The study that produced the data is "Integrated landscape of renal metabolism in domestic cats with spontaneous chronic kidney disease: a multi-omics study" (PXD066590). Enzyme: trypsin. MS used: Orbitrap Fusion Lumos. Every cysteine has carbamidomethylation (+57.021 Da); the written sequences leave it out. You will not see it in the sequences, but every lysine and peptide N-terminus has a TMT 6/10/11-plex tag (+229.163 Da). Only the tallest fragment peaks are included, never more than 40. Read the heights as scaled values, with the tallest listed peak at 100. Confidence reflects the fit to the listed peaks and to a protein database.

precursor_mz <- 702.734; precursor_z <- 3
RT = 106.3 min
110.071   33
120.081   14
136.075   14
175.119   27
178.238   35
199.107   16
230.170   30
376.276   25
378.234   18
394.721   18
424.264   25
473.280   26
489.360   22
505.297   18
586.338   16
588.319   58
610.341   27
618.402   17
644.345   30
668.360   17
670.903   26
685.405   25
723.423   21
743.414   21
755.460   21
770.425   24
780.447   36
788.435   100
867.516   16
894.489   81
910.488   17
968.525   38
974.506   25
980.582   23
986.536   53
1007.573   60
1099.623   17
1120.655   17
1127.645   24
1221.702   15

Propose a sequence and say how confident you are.
EQTLSPTIINGLHNIAR, firm, 99%

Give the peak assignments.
{"110.071": "immonium H", "175.119": "y1", "199.107": "PT internal", "230.170": "whole tag", "473.280": "y4", "588.319": "b3", "610.341": "y5", "723.423": "y6", "770.425": "b5-H2O", "780.447": "y7", "788.435": "b5", "894.489": "y8", "968.525": "b7-H2O", "986.536": "b7", "1007.573": "y9", "1099.623": "b8", "1120.655": "y10", "1221.702": "y11"}
Likely co-fragmented peptide: VEQVLSLEPQHELK/3 at m/z 703.08, with y1 376.276, y2 489.360, b3 586.338, y3 618.402, b4 685.405, y4 755.460, b8 1127.645